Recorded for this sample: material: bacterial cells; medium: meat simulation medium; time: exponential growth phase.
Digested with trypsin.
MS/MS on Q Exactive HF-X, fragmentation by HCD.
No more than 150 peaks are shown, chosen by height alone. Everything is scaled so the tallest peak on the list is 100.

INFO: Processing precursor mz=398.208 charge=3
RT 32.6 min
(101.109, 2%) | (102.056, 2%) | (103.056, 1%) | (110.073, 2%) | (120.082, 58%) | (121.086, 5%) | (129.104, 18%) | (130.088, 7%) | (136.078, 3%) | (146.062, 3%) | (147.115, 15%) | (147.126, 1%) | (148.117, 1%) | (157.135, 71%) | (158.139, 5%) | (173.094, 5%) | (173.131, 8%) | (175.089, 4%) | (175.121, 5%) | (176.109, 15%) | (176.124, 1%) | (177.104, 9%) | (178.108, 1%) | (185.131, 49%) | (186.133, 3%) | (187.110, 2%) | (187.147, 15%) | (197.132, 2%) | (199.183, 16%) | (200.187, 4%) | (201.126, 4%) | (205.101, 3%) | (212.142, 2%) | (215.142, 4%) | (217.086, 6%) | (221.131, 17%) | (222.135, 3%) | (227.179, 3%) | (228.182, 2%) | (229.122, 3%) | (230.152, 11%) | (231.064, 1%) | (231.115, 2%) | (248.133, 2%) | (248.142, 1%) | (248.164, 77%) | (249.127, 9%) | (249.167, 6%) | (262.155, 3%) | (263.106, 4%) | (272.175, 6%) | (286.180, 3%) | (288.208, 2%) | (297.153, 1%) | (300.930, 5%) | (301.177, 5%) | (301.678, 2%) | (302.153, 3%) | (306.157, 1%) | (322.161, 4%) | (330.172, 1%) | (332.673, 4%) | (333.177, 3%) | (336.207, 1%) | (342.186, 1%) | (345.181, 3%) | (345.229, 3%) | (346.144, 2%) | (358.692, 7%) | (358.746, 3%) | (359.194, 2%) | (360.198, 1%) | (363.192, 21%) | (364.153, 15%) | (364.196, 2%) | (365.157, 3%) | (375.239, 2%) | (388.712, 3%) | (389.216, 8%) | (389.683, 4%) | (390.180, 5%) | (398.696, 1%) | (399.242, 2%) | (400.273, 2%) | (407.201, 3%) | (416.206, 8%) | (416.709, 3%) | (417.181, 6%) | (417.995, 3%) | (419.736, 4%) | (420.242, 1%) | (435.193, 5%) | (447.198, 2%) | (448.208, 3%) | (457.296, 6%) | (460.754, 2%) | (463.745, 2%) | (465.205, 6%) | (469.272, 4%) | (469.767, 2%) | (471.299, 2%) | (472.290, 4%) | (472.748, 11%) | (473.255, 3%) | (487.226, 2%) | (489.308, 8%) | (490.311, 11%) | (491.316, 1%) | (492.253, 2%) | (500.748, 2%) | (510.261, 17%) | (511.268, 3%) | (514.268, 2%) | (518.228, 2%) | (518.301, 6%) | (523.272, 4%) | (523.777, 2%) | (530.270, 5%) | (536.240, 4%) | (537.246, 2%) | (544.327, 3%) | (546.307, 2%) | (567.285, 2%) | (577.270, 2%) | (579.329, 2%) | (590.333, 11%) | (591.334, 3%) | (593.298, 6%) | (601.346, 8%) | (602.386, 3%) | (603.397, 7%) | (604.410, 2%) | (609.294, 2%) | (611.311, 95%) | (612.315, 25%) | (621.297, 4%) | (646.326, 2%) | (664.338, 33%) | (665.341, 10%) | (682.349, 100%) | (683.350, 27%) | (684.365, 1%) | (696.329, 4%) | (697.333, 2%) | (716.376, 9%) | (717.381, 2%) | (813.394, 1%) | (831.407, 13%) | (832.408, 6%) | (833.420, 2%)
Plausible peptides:
1. FTLDDGSGKPR | almost certain, 99%
PTMs: none
Calculated mass: 1191.5884 Da
Cleavages seen: 10 of 10
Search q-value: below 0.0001
Protein: Methionine--tRNA ligase (metG, A0AB35FXN5)
Observed mass: 1191.602 Da
Order not shown by the fragments: none
Fragment annotation: 101.11 imm. K; 120.08 imm. F; 121.09 imm. F+i; 175.12 y1; 176.12 y1+i; 221.13 a2; 222.14 a2+i; 231.12 b2-H2O; 249.13 b2; 272.18 y2; 301.18 y6(2+); 301.68 y6(2+)+i; 358.69 y7(2+); 359.19 y7(2+)+i; 400.27 y3; 407.20 y8-H2O(2+); 416.21 y8(2+); 416.71 y8(2+)+i; 457.30 y4; 463.75 y9-H2O(2+); 472.75 y9(2+); 473.26 y9(2+)+i; 500.75 b10-H2O(2+); 514.27 y10-H2O(2+); 523.27 y10(2+); 523.78 y10(2+)+i; 544.33 y5; 601.35 y6; 716.38 y7; 717.38 y7+i; 813.39 y8-H2O; 831.41 y8; 832.41 y8+i